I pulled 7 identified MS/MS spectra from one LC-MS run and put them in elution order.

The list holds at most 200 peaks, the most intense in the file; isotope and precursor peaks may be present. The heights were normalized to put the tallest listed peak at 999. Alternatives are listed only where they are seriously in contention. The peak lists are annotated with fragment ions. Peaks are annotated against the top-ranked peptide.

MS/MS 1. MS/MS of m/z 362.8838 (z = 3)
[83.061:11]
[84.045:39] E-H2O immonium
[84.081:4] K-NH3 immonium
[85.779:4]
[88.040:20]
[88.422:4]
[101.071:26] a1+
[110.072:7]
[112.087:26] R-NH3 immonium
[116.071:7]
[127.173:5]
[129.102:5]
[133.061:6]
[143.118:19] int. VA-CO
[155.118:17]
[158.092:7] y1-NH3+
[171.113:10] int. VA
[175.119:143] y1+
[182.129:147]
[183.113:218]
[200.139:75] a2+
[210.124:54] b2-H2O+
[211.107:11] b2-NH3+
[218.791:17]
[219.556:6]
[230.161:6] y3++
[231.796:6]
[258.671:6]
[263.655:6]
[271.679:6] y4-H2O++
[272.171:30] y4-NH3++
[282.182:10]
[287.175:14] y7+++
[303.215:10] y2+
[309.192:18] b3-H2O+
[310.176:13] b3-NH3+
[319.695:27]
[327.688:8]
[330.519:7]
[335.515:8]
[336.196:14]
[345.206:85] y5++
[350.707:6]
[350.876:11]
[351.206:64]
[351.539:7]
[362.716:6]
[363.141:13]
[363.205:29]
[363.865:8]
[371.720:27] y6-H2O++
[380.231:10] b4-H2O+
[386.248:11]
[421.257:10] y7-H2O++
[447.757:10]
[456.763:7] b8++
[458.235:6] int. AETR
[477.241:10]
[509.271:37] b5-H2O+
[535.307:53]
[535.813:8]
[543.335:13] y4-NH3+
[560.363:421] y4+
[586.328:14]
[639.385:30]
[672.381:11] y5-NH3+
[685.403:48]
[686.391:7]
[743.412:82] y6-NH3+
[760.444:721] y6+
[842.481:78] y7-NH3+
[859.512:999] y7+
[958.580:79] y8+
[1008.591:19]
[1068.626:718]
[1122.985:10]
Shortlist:
1) QVVAETRKR 99%
Calculated mass: 1085.6305 Da; Matched intensity: 65%; Taxon: Homo sapiens

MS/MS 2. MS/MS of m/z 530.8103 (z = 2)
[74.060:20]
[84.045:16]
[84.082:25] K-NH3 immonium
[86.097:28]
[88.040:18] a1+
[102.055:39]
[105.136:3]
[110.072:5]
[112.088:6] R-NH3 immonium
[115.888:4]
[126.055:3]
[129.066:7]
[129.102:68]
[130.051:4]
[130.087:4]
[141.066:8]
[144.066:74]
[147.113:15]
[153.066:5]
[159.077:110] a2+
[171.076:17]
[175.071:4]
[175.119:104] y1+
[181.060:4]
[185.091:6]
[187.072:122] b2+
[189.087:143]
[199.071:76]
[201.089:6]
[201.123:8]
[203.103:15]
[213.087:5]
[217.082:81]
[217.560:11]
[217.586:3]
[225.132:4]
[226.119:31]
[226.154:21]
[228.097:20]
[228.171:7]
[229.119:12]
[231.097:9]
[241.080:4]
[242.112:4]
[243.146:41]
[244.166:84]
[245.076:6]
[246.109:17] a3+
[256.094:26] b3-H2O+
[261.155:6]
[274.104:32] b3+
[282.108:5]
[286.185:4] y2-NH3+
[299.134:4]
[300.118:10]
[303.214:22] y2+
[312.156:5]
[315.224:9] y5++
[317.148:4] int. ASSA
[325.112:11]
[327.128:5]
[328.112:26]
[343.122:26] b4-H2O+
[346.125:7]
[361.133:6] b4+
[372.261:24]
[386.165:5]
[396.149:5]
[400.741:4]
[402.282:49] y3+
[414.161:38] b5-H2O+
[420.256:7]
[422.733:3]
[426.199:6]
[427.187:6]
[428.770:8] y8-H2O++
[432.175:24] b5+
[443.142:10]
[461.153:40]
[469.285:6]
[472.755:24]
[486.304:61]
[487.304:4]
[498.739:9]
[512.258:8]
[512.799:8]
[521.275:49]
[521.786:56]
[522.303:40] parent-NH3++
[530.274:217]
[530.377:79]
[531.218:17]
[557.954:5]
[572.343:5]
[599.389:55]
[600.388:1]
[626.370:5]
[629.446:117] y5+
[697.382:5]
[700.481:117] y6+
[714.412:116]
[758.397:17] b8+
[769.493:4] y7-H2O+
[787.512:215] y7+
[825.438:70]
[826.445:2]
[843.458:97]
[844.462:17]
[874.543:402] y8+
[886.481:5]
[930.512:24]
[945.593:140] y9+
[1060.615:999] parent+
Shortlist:
1) DASSAVKVKR 99%
Calculated mass: 1059.6037 Da; Matched intensity: 57%; Taxon: Homo sapiens

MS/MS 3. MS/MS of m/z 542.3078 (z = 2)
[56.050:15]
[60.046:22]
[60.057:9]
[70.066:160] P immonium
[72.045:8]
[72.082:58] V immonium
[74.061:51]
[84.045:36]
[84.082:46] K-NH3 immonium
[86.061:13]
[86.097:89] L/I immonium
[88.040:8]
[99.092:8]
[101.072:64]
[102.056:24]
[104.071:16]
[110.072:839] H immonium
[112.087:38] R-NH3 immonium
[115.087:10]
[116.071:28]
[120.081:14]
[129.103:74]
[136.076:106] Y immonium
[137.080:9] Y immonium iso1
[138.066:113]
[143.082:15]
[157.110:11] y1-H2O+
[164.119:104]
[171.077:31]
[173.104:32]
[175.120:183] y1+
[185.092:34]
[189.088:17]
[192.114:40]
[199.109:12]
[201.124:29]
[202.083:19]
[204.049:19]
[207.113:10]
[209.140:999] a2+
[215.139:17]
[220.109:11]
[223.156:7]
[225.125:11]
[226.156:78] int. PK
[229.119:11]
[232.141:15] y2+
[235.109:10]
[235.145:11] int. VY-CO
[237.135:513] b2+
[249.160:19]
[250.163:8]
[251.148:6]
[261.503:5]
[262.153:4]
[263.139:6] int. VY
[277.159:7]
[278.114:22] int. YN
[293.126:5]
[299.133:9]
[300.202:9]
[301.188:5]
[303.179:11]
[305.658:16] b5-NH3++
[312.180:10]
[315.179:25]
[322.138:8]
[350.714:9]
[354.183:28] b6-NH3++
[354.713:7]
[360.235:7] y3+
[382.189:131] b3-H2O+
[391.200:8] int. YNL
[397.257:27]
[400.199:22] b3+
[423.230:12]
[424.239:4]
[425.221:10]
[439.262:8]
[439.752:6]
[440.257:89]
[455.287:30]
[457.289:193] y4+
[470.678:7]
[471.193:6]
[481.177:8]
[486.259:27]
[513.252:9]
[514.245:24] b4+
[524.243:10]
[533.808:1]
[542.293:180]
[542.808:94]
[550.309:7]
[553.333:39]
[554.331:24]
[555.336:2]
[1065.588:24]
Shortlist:
1) HVYNLPKGR 99%
Calculated mass: 1082.5985 Da; Matched intensity: 68%; Taxon: Homo sapiens

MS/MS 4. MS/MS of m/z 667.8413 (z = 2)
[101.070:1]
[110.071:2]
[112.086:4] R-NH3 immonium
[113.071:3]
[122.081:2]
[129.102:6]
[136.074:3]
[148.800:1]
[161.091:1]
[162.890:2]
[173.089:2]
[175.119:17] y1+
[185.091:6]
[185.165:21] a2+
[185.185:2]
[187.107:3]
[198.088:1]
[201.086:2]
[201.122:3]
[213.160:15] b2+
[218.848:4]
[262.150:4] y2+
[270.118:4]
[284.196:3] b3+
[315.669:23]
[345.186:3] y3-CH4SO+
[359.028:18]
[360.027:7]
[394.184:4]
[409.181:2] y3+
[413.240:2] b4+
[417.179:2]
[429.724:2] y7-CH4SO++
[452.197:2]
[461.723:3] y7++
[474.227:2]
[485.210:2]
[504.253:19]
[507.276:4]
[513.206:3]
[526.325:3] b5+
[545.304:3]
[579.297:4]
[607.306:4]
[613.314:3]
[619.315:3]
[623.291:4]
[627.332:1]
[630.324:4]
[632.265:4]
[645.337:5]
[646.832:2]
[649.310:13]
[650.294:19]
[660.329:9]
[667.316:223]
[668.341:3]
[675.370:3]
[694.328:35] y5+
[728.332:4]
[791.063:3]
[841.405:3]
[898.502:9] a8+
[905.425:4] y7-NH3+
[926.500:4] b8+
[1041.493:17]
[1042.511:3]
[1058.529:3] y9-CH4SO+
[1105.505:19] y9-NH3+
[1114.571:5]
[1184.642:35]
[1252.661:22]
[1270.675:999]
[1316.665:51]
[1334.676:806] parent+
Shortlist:
1) IVAELDREM(ox)SR 90%
Calculated mass: 1333.6660 Da; Matched intensity: 38%; Taxon: Homo sapiens

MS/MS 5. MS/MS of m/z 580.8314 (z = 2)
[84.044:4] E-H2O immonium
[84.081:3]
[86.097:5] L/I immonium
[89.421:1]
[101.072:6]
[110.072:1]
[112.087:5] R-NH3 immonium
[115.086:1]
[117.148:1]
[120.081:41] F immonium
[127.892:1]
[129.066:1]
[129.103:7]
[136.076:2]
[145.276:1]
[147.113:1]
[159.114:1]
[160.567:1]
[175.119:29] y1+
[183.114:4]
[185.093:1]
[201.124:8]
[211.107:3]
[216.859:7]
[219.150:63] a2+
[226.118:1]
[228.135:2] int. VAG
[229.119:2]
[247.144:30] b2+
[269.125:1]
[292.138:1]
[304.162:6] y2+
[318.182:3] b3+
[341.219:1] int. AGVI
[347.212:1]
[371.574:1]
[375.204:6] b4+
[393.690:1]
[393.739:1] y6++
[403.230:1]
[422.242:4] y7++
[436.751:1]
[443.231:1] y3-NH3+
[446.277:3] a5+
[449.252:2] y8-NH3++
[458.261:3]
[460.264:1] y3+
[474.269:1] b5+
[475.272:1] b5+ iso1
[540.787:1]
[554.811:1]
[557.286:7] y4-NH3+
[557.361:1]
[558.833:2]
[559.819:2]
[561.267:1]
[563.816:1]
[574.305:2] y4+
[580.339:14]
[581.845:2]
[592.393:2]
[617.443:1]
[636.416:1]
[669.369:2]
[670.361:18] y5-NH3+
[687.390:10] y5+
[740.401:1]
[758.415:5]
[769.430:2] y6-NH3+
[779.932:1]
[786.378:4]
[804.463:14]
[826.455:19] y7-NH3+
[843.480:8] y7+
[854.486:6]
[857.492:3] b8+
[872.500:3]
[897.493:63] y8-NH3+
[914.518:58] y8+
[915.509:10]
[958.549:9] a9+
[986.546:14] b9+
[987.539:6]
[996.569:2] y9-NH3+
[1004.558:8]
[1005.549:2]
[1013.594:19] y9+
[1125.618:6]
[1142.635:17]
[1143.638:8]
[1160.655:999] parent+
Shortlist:
1) FVAGVINRER 90%
Calculated mass: 1159.6462 Da; Matched intensity: 89%; Taxon: Homo sapiens

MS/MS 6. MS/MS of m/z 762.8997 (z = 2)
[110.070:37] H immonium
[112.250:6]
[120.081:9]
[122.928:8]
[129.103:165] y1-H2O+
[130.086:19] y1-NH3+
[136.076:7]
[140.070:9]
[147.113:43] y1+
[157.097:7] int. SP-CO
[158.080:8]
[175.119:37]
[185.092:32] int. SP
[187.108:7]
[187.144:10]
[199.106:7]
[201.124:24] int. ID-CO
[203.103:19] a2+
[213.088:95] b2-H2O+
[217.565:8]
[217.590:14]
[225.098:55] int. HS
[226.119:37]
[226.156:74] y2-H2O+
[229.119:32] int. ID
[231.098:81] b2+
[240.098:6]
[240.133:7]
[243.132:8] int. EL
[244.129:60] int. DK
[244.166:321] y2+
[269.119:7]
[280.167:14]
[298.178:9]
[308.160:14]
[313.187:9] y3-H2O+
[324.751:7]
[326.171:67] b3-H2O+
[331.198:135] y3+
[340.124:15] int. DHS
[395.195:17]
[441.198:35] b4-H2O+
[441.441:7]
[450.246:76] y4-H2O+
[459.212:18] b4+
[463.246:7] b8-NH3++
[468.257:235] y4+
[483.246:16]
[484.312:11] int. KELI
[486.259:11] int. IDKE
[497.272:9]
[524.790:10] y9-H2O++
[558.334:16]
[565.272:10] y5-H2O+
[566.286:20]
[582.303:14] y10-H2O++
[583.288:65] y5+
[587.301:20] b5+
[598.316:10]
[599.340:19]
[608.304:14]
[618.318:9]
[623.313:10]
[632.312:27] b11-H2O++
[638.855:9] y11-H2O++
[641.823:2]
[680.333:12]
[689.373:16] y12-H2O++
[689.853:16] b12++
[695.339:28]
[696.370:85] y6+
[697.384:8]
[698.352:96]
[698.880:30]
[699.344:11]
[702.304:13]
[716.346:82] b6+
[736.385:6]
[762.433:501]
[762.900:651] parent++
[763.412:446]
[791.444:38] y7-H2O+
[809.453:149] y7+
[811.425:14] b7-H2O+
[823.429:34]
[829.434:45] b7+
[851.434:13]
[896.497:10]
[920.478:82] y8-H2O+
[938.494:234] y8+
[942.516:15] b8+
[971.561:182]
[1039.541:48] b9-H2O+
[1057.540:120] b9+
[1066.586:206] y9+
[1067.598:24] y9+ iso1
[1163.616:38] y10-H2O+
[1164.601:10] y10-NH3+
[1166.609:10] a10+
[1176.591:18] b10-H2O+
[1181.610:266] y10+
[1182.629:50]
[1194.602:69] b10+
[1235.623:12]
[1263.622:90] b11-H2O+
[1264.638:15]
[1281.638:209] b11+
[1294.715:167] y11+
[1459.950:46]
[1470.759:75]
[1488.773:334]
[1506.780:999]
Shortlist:
1) ETIDKELIDHSPK 99%
Calculated mass: 1523.7831 Da; Matched intensity: 58%; Taxon: Homo sapiens

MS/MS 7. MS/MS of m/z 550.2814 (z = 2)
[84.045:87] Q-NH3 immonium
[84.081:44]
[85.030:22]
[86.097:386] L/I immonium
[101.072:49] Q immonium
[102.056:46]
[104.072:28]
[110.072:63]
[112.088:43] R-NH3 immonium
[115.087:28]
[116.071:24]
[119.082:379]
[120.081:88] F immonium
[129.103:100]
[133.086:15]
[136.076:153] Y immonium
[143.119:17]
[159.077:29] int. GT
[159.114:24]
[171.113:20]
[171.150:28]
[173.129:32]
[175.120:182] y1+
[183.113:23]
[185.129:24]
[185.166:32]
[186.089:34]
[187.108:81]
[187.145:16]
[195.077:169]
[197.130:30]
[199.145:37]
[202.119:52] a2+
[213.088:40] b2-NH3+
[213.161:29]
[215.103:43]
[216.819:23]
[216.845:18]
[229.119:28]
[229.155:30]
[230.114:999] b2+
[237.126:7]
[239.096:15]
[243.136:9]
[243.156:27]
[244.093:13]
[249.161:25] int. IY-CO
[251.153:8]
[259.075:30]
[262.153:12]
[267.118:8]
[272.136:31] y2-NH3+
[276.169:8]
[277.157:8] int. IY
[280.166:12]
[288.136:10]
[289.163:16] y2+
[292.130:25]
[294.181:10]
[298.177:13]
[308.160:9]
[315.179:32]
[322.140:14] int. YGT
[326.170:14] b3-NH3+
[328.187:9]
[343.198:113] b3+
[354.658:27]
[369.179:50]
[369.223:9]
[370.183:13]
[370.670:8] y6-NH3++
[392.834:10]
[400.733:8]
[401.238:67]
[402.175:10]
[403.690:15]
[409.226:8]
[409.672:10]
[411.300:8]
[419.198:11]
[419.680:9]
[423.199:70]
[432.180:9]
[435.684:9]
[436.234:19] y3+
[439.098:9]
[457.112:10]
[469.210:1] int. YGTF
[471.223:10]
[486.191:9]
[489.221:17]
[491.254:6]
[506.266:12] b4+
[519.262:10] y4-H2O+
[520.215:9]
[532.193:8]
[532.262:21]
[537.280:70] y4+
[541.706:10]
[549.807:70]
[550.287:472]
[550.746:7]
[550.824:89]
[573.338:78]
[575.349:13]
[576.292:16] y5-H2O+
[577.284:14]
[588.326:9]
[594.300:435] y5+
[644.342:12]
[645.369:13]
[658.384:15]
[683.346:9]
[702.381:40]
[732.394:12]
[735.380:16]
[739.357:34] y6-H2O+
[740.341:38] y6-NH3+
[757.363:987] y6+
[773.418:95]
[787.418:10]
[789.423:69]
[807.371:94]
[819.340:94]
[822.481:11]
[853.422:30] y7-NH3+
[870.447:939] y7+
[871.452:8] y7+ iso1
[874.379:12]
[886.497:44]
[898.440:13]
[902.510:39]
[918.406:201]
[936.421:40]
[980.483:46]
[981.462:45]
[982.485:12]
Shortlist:
1) TQIYGTFNR 99%
Calculated mass: 1098.5458 Da; Matched intensity: 56%; Taxon: Homo sapiens

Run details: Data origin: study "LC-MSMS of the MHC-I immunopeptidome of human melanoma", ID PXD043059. The analysed material came from Homo sapiens. Experimental condition: extract: MHC class I immunoprecipitated peptides. The peptides were analyzed without enzymatic digestion. Instrument of acquisition: orbitrap.